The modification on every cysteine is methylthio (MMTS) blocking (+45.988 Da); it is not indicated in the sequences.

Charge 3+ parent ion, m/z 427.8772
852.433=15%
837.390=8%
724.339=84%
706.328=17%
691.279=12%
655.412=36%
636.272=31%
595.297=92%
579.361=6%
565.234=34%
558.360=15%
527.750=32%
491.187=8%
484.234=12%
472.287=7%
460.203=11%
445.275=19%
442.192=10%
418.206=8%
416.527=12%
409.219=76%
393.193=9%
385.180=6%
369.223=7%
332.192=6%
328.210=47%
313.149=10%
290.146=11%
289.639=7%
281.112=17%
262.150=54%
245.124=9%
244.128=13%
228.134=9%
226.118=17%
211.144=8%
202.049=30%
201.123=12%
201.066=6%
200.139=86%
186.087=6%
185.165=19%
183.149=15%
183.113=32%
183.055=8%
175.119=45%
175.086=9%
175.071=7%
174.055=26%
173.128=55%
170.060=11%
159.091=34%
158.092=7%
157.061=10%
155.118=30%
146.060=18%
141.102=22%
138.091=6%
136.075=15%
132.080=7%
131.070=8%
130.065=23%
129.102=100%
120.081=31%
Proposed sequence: NLSDKEWFSR
Match confidence: 0.99
Not ruled out: nothing close
Mods: none
Molecular formula: C57H84N16O18
Annotation: y4 = 595.30, a2 = 200.14, y5 = 724.34, y3 = 409.22, internal LS-CO = 173.13, y2 = 262.15, y1 = 175.12, immonium W = 159.09, internal LS-H2O = 183.11, y8^2 = 527.75, immonium F = 120.08, y5-H2O = 706.33, y6 = 852.43, internal DK = 244.13, y7^2 = 484.23, internal LS = 201.12, internal SDKE = 460.20, y2-NH3 = 245.12, b2 = 228.13, y6-NH3^2 = 418.21, y1-NH3 = 158.09, y4-NH3^2 = 289.64

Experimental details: Species sampled: Marchantia polymorpha. Digested with trypsin. The spectra come from Orbitrap Exploris 480, and fragmentation was by HCD.